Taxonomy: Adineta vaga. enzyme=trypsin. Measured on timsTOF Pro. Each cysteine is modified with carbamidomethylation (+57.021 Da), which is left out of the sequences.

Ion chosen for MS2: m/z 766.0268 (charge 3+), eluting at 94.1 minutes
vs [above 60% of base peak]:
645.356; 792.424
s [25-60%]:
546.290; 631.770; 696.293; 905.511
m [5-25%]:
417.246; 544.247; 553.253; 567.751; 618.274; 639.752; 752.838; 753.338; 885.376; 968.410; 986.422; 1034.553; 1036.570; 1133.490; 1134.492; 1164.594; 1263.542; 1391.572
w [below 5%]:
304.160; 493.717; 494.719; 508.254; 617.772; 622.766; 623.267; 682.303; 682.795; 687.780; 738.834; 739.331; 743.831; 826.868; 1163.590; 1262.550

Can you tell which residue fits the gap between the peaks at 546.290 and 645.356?
gap=99.066; residue=valine (V); residue mass=99.068

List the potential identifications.
IQEHFDDTFEELFVELER, probability 99%

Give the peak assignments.
792.424: y6
645.356: y5
546.290: y4
696.293: b11 2+
905.511: y7
631.770: b10 2+
986.422: b8
1034.553: y8
753.338: b12 2+ M+1
752.838: b12 2+
417.246: y3
885.376: b7
968.410: b8-H2O
1391.572: b11
1133.490: b9
623.267: b10-H2O 2+ M+1
1163.590: y9
304.160: y2
622.766: b10-H2O 2+
743.831: b12-H2O 2+
508.254: b4
493.717: b8 2+
687.780: b11-NH3 2+

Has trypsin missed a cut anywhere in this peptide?
No missed sites.

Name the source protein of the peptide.
Uncharacterized protein (EDS130_LOCUS19190, A0A814MWB7, Adineta ricciae), residues 76 to 93 (shared; other genes: 4).

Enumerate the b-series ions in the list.
b4, b7, b8, b9, b10, b11 and b12.

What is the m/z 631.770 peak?
The ion at m/z 631.770 is b10 2+, corresponding to the first 10 residues (IQEHFDDTFE), charge 2+.